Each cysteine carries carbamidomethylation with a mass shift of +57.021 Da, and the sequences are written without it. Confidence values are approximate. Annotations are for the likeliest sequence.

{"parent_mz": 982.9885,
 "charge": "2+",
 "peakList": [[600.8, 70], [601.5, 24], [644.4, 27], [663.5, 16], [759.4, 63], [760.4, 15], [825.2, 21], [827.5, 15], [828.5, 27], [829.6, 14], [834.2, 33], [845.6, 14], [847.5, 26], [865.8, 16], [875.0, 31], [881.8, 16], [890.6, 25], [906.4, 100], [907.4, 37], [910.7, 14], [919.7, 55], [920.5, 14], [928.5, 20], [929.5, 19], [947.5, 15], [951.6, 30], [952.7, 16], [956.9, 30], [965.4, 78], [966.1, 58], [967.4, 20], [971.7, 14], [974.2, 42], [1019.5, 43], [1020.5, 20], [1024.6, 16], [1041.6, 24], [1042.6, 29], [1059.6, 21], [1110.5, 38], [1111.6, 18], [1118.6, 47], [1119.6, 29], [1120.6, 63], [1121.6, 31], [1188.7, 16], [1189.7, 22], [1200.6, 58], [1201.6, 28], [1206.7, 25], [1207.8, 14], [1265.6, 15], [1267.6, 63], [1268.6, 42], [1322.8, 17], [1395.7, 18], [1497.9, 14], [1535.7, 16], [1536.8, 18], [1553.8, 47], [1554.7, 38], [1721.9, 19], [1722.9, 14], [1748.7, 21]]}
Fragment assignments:
* 906.4 = y8
* 1267.6 = y11
* 1120.6 = y10
* 759.4 = y7
* 1553.8 = y14
* 1019.5 = y9
* 1268.6 = y11 isotope
* 974.2 = parent-H2O++
* 1554.7 = y14 isotope
* 907.4 = y8 isotope
* 834.2 = y15++
* 1121.6 = y10 isotope
* 1042.6 = b10-NH3
* 828.5 = b8-NH3
* 644.4 = y6
* 890.6 = y16++
* 1206.7 = b11
* 1041.6 = b10-H2O
* 1189.7 = b11-NH3
* 1059.6 = b10
* 928.5 = b9-H2O
* 1020.5 = y9 isotope
* 1721.9 = b16
* 1536.8 = y14-NH3
* 1395.7 = y12
* 1188.7 = b11-H2O
* 1535.7 = y14-H2O
* 827.5 = b8-H2O
* 947.5 = y17++
* 760.4 = y7 isotope
* 1207.8 = b11 isotope
* 829.6 = b8-NH3 isotope
* 845.6 = b8
* 1722.9 = b16 isotope
First choice: ANLLGTQFTLFDNGDNPK (prob. 99%)
Calculated mass: 1963.9640 Da
Observed mass: 1963.962 Da

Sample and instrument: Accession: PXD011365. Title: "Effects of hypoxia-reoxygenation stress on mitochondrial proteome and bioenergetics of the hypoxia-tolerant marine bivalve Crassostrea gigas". The biological source of the sample is Magallana gigas. Conditions of this sample: material: gill mitochondria; extract: phosphoprotein-enriched mitochondrial proteins. Proteins were digested with trypsin. Expect fragment mass errors of up to 0.5 m/z.